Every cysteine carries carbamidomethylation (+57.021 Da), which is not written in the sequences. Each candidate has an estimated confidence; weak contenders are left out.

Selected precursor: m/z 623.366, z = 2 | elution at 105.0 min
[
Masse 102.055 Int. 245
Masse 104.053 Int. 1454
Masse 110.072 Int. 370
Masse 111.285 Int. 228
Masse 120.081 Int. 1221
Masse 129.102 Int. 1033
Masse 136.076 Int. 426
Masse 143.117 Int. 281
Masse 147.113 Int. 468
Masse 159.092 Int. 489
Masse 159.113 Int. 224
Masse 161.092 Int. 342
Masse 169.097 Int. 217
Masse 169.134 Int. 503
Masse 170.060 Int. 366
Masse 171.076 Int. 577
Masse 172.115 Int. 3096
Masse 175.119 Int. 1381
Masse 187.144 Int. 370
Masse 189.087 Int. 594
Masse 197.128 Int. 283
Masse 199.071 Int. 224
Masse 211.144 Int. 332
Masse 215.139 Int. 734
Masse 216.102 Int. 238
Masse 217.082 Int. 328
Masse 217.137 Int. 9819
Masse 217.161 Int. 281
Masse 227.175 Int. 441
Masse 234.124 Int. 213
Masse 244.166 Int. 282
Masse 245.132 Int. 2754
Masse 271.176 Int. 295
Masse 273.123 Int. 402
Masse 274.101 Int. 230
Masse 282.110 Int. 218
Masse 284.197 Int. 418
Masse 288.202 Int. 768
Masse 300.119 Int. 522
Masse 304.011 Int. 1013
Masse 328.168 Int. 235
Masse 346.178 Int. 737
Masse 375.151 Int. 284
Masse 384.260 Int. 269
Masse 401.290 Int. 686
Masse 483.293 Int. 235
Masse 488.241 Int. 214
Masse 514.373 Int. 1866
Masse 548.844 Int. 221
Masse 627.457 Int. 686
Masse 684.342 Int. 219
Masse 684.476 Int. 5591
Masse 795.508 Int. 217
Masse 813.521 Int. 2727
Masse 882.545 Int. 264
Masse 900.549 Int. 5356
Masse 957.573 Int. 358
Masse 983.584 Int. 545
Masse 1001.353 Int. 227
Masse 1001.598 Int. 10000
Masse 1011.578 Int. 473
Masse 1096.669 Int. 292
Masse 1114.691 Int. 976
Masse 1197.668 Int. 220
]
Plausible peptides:
- MLTSEGILIIR (firm)
Mods: none; Molecular formula: C55H100N14O16S; Cleavages seen: 10 of 10; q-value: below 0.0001; Source protein: Polyamine aminopropyltransferase (speE, A0AAI8MMQ6); Residues: 160-170; Organism: Helicobacter cinaedi; Precursor neutral mass: 1244.717 Da
Fragment matches: {"1001.60": "y9", "217.14": "a2", "684.48": "y6", "900.55": "y8", "245.13": "b2", "813.52": "y7", "514.37": "y4", "104.05": "Imm-M", "175.12": "y1", "1114.69": "y10", "288.20": "y2", "346.18": "b3", "215.14": "LT internal", "401.29": "y3", "627.46": "y5", "189.09": "TS internal", "171.08": "TS-H2O internal", "983.58": "y9-H2O", "227.18": "IL internal", "284.20": "GIL internal", "187.14": "LT-CO internal", "161.09": "TS-CO internal", "217.08": "SE internal", "271.18": "y2-NH3", "1096.67": "y10-H2O", "375.15": "TSEG internal", "197.13": "LT-H2O internal", "384.26": "y3-NH3", "882.55": "y8-H2O", "102.06": "Imm-E", "328.17": "b3-H2O", "274.10": "SEG internal", "199.07": "SE-H2O internal", "548.84": "y10-H2O++", "795.51": "y7-H2O"}

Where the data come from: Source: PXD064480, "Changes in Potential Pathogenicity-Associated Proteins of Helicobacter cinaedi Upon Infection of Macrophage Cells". Sample: Helicobacter cinaedi CCUG 18818 = ATCC BAA-847. Sample details: strain: ATCC BAA-847. The protease used was trypsin. Measurements were performed with Q Exactive HF as the instrument.